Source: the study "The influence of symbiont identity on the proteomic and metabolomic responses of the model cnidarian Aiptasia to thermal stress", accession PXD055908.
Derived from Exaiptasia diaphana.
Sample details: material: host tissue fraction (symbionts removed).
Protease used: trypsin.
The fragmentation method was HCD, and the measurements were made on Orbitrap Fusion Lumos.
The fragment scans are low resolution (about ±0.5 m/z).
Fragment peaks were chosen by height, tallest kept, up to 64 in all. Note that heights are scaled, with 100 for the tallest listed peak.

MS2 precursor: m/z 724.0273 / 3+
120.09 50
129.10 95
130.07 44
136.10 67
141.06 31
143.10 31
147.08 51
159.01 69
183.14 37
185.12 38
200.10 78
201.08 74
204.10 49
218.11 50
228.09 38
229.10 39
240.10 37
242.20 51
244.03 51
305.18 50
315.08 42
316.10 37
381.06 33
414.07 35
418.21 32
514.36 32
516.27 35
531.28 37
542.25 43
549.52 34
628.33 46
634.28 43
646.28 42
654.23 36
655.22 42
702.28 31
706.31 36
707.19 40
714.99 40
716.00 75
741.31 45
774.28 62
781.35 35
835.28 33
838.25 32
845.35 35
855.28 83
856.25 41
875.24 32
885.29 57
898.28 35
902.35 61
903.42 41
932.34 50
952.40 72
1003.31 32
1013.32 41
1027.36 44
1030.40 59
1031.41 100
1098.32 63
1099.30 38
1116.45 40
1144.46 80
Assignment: [+57.0215]-NIEQLNEELQQQDEAIAK, 50%; alternatively NIE[+57.0215]QLNEELQQQDEAIAK, 40%
The doubt is over which residue is modified.
Matched peaks (first sequence): 147.08 -> y1 | 218.11 -> y2 | 414.07 -> b3 | 531.28 -> y5 | 542.25 -> b4 | 646.28 -> y6 | 655.22 -> b5 | 774.28 -> y7 | 898.28 -> b7 | 902.35 -> y8 | 903.42 -> y8 isotope | 1027.36 -> b8 | 1030.40 -> y9